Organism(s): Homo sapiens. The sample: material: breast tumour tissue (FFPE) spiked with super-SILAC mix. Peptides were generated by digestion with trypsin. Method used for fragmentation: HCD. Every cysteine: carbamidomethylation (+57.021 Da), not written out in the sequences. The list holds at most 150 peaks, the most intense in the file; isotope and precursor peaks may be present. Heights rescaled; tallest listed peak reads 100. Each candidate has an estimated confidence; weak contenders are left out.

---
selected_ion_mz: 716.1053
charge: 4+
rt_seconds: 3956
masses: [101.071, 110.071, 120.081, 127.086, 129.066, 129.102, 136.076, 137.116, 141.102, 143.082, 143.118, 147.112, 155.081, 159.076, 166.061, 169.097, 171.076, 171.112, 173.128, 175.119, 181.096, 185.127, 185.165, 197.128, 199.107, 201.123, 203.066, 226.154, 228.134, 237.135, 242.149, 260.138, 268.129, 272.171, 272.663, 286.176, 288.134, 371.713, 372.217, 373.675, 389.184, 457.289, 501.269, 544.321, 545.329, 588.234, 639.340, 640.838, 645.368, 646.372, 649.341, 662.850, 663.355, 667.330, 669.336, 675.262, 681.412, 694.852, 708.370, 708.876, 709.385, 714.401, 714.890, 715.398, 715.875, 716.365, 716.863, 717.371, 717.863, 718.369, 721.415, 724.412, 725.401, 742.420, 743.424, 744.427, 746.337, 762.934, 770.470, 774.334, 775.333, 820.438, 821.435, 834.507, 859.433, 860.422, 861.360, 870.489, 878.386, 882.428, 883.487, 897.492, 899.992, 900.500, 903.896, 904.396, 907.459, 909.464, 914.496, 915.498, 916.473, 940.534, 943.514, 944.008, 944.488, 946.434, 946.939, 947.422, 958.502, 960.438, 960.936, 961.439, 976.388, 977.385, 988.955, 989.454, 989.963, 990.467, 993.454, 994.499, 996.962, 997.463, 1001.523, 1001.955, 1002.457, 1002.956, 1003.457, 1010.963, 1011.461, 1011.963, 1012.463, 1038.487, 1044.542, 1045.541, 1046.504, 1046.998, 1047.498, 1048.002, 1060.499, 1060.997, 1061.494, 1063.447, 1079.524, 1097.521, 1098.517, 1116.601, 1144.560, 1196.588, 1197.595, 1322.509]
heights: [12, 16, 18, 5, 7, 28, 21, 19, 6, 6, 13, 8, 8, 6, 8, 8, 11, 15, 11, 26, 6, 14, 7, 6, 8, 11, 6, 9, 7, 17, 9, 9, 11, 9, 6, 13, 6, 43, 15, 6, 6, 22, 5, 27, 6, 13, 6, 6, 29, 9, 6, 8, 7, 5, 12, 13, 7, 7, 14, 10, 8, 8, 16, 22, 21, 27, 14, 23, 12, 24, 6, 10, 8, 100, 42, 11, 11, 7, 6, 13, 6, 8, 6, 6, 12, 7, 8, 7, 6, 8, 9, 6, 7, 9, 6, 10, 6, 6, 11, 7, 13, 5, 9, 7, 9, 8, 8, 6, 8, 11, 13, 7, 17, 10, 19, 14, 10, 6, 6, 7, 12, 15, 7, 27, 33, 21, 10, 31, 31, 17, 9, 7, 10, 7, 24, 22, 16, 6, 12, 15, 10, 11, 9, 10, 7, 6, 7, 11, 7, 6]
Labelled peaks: 175.119 [y1] | 203.066 [b2] | 272.663 [y5(2+)] | 371.713 [y7(2+)] | 372.217 [y7(2+) M+1] | 457.289 [y4] | 544.321 [y5] | 545.329 [y5 M+1] | 588.234 [b6] | 645.368 [y6] | 646.372 [y6 M+1] | 675.262 [b7] | 724.412 [y7-18] | 725.401 [y7-17] | 742.420 [y7] | 743.424 [y7 M+1] | 744.427 [y7 M+2] | 774.334 [b8] | 775.333 [b8 M+1] | 861.360 [b9] | 899.992 [y18(2+)] | 900.500 [y18(2+) M+1] | 903.896 [b19(2+)] | 904.396 [b19(2+) M+1] | 943.514 [y19(2+)] | 944.008 [y19(2+) M+1] | 960.438 [b20(2+)] | 960.936 [b20(2+) M+1] | 961.439 [b20(2+) M+2] | 976.388 [b10] | 977.385 [b10 M+1] | 1001.955 [b21-18(2+)] | 1002.457 [b21-18(2+) M+1] | 1002.956 [b21-18(2+) M+2] | 1003.457 [b21-18(2+) M+3] | 1010.963 [b21(2+)] | 1011.461 [b21(2+) M+1] | 1011.963 [b21(2+) M+2] | 1012.463 [b21(2+) M+3] | 1044.542 [y21(2+)] | 1060.499 [b22(2+)] | 1060.997 [b22(2+) M+1] | 1061.494 [b22(2+) M+2] | 1322.509 [b14]
First choice: DSGRGDSVSDSGSDALRSGLTVPTSPKGR
Estimated probability: 99%
Next best: none
Mods: none
Elemental formula: C114H193N39O47
Precursor mass error: +0.3 ppm
Explained intensity: 41%
Bond coverage: 16 of 28
Precursor neutral mass: 2860.392 Da
Order not shown by the fragments: D1-S2, G3-D6, G12-D14, A15-G19, P26-G28